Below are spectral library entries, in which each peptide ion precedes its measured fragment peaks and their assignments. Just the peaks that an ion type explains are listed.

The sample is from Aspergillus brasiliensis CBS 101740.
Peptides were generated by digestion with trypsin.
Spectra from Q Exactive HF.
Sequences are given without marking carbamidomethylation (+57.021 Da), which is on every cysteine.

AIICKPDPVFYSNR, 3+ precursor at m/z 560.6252
[
pico 120.081 intens. 42 immonium F
pico 136.075 intens. 22 immonium Y
pico 157.133 intens. 100 a2
pico 175.119 intens. 19 y1
pico 185.128 intens. 30 b2
pico 213.088 intens. 8 int(PD)
pico 274.121 intens. 24 int(IC)
pico 289.131 intens. 18 int(CK)
pico 376.196 intens. 10 y3
pico 539.257 intens. 27 y4
pico 686.326 intens. 69 y5
pico 882.438 intens. 63 y7
pico 1094.523 intens. 52 y9
]
Probability correct: 99%